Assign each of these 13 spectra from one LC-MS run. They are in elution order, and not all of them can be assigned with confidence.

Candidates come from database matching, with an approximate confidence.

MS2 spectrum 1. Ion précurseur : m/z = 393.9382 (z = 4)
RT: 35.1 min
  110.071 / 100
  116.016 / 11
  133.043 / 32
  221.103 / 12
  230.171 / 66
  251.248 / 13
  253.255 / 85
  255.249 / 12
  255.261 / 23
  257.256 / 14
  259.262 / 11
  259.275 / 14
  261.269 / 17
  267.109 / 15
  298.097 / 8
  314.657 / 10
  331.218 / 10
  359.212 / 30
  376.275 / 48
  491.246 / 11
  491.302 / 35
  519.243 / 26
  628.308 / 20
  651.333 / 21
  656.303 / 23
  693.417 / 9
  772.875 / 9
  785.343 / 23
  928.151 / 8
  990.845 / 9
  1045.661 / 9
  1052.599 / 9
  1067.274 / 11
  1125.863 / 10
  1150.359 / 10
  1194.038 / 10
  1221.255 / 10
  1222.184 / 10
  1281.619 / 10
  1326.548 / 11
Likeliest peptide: [TMT6plex]-EC[Carbamidomethyl]HEHC[Carbamidomethyl]DK[TMT6plex] (confidence 99%)
Interpreted peaks:
* 110.071 = immonium H
* 133.043 = immonium C(cam)
* 230.171 = cleaved tag
* 267.109 = internal HE
* 298.097 = internal C[Carbamidomethyl]H
* 331.218 = a1
* 359.212 = b1
* 376.275 = y1
* 491.246 = a2
* 491.302 = y2
* 519.243 = b2
* 628.308 = a3
* 651.333 = y3
* 656.303 = b3
* 785.343 = b4

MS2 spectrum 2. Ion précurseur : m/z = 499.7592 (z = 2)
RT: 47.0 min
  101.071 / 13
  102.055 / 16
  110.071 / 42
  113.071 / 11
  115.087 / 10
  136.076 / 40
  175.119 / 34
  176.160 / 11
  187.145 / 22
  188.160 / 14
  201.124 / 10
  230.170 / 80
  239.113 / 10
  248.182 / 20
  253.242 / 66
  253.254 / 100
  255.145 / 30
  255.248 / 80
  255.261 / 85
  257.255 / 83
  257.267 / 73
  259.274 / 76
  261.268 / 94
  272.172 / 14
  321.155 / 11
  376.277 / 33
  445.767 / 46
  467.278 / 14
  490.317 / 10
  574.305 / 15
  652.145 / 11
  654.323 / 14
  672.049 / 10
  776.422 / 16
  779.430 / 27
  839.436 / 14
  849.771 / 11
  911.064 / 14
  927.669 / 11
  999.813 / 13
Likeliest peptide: not identified

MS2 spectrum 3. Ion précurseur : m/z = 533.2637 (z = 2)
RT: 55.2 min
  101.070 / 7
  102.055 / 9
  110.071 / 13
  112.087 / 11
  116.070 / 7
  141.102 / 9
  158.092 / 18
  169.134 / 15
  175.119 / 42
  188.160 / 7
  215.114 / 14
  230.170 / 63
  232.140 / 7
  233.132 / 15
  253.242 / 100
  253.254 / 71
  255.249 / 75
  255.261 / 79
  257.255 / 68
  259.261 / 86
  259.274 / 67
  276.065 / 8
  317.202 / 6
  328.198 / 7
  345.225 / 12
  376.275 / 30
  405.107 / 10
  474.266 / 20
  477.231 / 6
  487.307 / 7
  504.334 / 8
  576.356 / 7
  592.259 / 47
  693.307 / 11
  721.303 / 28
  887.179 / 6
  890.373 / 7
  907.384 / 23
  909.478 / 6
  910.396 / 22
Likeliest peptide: [TMT6plex]-SC[Carbamidomethyl]DEIGR (confidence 90%)
Interpreted peaks:
* 102.055 = immonium E
* 112.087 = immonium R-NH3
* 158.092 = y1-NH3
* 175.119 = y1
* 215.114 = y2-NH3
* 230.170 = cleaved tag
* 232.140 = y2
* 317.202 = b1
* 328.198 = y3-NH3
* 345.225 = y3
* 474.266 = y4
* 477.231 = b2
* 592.259 = b3
* 693.307 = a4
* 721.303 = b4

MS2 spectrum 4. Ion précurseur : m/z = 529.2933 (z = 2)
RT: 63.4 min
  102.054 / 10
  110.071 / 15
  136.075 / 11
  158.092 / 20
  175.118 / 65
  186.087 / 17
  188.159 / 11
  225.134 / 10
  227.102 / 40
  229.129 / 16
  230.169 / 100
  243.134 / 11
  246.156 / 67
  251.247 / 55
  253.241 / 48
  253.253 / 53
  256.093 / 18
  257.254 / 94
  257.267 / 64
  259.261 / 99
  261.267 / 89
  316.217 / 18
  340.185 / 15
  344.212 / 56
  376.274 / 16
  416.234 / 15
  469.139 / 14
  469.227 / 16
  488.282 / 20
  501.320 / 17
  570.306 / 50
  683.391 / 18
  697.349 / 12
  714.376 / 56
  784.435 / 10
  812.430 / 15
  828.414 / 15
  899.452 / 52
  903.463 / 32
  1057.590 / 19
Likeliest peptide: [TMT6plex]-NPELEAR (confidence 90%)
Interpreted peaks:
* 102.054 = immonium E
* 158.092 = y1-NH3
* 175.118 = y1
* 229.129 = y2-NH3
* 230.169 = cleaved tag
* 246.156 = y2
* 316.217 = a1
* 340.185 = internal PEL
* 344.212 = b1
* 469.227 = internal PELE
* 488.282 = y4
* 570.306 = b3
* 683.391 = b4
* 697.349 = y6-NH3
* 714.376 = y6
* 784.435 = a5
* 812.430 = b5

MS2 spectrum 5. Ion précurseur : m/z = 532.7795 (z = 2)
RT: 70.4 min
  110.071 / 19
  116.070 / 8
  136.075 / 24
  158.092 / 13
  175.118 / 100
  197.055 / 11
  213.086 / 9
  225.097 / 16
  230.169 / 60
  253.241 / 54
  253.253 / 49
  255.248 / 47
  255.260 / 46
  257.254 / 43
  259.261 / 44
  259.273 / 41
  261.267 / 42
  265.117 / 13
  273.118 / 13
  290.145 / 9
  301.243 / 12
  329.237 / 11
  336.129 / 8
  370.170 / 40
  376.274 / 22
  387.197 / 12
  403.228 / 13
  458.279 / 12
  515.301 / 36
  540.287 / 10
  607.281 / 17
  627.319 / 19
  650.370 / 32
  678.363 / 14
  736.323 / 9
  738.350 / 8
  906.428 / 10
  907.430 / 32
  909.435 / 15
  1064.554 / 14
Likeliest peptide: [TMT6plex]-VEGYPDR (confidence 95%)
Interpreted peaks:
* 136.075 = immonium Y
* 158.092 = y1-NH3
* 175.118 = y1
* 230.169 = cleaved tag
* 273.118 = y2-NH3
* 290.145 = y2
* 301.243 = a1
* 329.237 = b1
* 370.170 = y3-NH3
* 387.197 = y3
* 458.279 = b2
* 515.301 = b3
* 607.281 = y5
* 650.370 = a4
* 678.363 = b4
* 736.323 = y6
* 1064.554 = p

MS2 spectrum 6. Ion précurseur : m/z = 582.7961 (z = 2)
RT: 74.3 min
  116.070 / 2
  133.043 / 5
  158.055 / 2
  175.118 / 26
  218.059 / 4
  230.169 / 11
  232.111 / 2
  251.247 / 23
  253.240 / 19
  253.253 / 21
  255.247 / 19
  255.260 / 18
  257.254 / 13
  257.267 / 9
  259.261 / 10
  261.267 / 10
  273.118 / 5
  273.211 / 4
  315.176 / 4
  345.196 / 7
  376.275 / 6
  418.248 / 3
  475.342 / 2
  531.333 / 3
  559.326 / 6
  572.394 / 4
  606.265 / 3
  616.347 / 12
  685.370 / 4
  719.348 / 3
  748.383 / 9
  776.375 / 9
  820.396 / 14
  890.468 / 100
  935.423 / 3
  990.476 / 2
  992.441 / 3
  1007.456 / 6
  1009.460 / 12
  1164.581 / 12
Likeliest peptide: [TMT6plex]-DTLGC[Carbamidomethyl]VDR (confidence 95%)
Interpreted peaks:
* 133.043 = immonium C(cam)
* 175.118 = y1
* 230.169 = cleaved tag
* 273.118 = y2-NH3
* 345.196 = b1
* 418.248 = a2
* 531.333 = a3
* 559.326 = b3
* 606.265 = y5
* 616.347 = b4
* 719.348 = y6
* 748.383 = a5
* 776.375 = b5
* 820.396 = y7
* 990.476 = b7
* 1164.581 = p

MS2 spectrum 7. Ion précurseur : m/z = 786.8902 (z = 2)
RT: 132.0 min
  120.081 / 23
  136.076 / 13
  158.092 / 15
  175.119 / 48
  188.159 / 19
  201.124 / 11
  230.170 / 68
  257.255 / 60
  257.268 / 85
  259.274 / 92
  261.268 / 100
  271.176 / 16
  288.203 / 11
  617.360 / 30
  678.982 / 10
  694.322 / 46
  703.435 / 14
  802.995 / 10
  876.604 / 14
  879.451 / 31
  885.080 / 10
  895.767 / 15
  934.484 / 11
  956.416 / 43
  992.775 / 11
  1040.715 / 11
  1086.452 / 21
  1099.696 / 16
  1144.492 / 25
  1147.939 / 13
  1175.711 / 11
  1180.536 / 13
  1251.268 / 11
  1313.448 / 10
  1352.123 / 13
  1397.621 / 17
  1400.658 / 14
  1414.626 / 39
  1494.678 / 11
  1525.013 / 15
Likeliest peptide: [TMT6plex]-YGEDFDESLLR (confidence 90%)
Interpreted peaks:
* 120.081 = immonium F
* 136.076 = immonium Y
* 158.092 = y1-NH3
* 175.119 = y1
* 230.170 = cleaved tag
* 271.176 = y2-NH3
* 288.203 = y2
* 617.360 = y5
* 694.322 = b4
* 879.451 = y7
* 956.416 = b6
* 1180.536 = y10

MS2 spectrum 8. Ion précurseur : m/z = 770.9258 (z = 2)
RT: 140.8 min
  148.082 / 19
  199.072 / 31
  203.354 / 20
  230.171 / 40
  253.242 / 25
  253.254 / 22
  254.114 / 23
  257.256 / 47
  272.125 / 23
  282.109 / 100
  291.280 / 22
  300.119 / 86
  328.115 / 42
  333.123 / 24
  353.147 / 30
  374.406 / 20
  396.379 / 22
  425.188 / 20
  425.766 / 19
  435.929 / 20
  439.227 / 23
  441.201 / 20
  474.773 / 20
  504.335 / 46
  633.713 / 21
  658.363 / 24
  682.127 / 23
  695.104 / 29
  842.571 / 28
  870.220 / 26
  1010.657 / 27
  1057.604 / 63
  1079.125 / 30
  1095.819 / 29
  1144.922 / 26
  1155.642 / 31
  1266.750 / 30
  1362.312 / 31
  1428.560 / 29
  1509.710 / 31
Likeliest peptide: no peptide assigned

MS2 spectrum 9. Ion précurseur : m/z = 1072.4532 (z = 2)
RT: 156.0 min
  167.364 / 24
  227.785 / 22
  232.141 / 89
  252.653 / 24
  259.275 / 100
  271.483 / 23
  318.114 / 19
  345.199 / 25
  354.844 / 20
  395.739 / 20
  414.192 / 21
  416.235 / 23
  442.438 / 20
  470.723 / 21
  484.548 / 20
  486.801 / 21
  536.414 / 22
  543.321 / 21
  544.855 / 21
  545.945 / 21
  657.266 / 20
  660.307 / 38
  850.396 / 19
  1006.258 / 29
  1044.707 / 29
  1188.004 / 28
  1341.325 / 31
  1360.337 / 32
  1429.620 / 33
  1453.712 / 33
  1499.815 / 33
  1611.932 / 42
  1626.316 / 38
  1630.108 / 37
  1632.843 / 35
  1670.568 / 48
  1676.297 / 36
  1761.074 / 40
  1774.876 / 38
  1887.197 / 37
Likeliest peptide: [TMT6plex]-DAEDAMDAMDMQMLDGR (confidence 75%)
Interpreted peaks:
* 232.141 = y2
* 345.199 = b1
* 416.235 = b2
* 660.307 = b4
* 850.396 = y7

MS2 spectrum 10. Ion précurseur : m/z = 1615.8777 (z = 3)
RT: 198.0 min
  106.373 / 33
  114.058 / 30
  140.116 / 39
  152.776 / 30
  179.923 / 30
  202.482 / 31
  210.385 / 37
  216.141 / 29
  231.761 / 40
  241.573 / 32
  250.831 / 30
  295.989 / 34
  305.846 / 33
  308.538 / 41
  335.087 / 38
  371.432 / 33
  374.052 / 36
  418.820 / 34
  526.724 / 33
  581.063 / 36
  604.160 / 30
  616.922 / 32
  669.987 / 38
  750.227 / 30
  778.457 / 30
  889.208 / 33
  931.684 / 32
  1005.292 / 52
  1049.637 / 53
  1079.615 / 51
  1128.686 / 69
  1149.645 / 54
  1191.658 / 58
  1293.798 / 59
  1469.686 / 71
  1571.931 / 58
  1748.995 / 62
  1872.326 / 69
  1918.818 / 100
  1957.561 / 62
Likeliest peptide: no confident match

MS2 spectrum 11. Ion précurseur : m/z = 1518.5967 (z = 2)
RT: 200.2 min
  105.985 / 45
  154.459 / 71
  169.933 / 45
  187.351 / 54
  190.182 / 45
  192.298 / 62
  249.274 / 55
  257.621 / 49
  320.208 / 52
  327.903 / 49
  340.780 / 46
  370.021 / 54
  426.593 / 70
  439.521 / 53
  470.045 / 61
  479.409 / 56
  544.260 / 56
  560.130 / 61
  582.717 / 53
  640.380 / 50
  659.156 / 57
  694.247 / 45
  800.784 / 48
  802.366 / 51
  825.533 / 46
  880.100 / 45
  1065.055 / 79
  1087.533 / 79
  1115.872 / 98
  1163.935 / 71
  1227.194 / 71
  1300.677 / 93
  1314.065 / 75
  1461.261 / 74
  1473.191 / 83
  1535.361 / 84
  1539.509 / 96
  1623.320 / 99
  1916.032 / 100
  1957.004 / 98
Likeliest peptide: no confident match

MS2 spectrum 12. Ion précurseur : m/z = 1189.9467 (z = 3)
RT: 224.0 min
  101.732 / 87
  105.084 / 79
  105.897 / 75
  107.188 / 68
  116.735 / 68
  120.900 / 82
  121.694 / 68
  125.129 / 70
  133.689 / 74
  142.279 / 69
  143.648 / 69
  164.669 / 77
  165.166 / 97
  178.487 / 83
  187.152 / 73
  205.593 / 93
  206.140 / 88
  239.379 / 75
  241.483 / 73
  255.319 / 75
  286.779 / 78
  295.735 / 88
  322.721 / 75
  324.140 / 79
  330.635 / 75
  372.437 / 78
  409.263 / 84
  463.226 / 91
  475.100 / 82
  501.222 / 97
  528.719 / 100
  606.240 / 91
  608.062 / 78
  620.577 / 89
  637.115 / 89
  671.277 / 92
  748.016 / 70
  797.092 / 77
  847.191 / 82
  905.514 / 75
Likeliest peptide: no peptide assigned

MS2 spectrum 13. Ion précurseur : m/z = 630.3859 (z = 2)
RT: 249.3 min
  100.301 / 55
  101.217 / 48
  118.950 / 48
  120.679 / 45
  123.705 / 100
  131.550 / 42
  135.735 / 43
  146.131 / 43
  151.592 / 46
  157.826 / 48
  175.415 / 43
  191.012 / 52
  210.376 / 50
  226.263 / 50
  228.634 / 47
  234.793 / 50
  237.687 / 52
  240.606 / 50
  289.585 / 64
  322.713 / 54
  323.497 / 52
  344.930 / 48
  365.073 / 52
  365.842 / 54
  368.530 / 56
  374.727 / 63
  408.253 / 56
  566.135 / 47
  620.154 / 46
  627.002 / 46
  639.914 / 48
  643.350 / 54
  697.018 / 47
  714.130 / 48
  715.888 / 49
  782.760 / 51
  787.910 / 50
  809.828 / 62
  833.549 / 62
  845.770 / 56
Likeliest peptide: no reliable match

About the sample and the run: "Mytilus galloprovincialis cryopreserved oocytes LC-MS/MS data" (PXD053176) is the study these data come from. Organism of origin: Mytilus galloprovincialis. Recorded for this sample: material: oocytes; multiplexed conditions: seawater control, DMSO 1.5 M, ethylene glycol 1.5 M, each cryoprotectant with flash freezing or monitored slow freezing; fraction: 1. Peptides were generated by digestion with trypsin. Instrument for these spectra: LTQ Orbitrap Elite.